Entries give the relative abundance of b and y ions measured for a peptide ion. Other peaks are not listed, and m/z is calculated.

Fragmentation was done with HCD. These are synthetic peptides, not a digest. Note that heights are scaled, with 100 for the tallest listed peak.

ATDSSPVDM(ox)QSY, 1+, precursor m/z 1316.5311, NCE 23
  397.172=1 y3
  462.183=3 b5
  544.207=6 y4
  658.304=11 b7
  659.234=11 y5
  773.331=12 b8
  855.355=100 y7
  920.367=15 b9
  942.387=15 y8
  1029.419=7 y9
  1048.425=26 b10
  1135.457=25 b11
  1144.446=7 y10

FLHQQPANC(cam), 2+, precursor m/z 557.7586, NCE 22
  179.048=54 y1
  293.091=73 y2
  411.716=18 b7²⁺
  461.181=72 y4
  468.738=17 b8²⁺
  654.336=100 b5
  822.426=71 b7
  936.469=58 b8

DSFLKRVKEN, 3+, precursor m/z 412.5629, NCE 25
  133.061=6 y1
  203.066=14 b2
  262.103=1 y2
  323.188=3 y5²⁺
  350.135=2 b3
  387.235=12 y6²⁺
  390.198=1 y3
  443.777=40 y7²⁺
  487.793=3 b8²⁺
  489.267=2 y4
  517.311=100 y8²⁺
  552.314=16 b9²⁺
  560.827=31 y9²⁺
  645.368=1 y5
  773.463=2 y6

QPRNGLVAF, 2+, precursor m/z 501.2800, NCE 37
  166.086=100 y1
  237.123=29 y2
  277.146=2 b5²⁺
  333.688=3 b6²⁺
  418.741=4 b8²⁺
  553.284=10 b5
  666.368=43 b6
  765.437=22 b7
  836.474=10 b8
  873.494=3 y8